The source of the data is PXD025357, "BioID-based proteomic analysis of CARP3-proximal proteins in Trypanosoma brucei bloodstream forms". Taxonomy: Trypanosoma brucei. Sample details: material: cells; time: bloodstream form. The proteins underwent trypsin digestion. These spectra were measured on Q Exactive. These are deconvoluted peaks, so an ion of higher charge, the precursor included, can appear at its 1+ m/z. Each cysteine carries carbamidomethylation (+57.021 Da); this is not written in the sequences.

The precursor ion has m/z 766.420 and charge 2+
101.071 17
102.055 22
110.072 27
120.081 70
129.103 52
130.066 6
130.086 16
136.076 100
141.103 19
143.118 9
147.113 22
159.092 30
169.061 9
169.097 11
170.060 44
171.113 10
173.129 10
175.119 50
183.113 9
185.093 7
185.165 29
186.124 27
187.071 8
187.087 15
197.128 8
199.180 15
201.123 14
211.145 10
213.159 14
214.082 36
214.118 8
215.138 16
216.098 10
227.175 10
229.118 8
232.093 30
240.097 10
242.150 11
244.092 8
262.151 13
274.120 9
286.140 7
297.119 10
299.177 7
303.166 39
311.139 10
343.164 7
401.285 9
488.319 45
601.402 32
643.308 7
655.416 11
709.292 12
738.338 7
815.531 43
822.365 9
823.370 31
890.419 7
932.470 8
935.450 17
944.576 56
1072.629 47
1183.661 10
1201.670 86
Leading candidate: SSGVEQETLLSLLR
Probability: 0.99
Molecular formula: C65H114N18O24
Calculated mass: 1530.8253 Da
Bond coverage: 9 of 13
Protein match: Serine/threonine protein phosphatase, putative (Tb06.3D8.430, Q583T9)
Neutral mass: 1530.825 Da
Residues the ladder does not order: S1-G3, T8-L9
Fragment assignments:
101.071 17 Q immonium
102.055 22 E immonium
110.072 27 ?
120.081 70 ?
129.103 52 ?
130.066 6 ?
130.086 16 ?
136.076 100 ?
141.103 19 ?
143.118 9 ?
147.113 22 ?
159.092 30 ?
169.061 9 ?
169.097 11 ?
170.060 44 ?
171.113 10 ?
173.129 10 ?
175.119 50 y1
183.113 9 ?
185.093 7 ?
185.165 29 ?
186.124 27 ?
187.071 8 ?
187.087 15 ?
197.128 8 ?
199.180 15 ?
201.123 14 ?
211.145 10 ?
213.159 14 ?
214.082 36 b3-H2O
214.118 8 ?
215.138 16 ?
216.098 10 ?
227.175 10 ?
229.118 8 ?
232.093 30 b3
240.097 10 ?
242.150 11 ?
244.092 8 ?
262.151 13 ?
274.120 9 ?
286.140 7 internal GVE
297.119 10 ?
299.177 7 ?
303.166 39 ?
311.139 10 ?
343.164 7 ?
401.285 9 y3
488.319 45 y4
601.402 32 y5
643.308 7 ?
655.416 11 ?
709.292 12 ?
738.338 7 ?
815.531 43 y7
822.365 9 ?
823.370 31 ?
890.419 7 ?
932.470 8 ?
935.450 17 ?
944.576 56 y8
1072.629 47 y9
1183.661 10 y10-H2O
1201.670 86 y10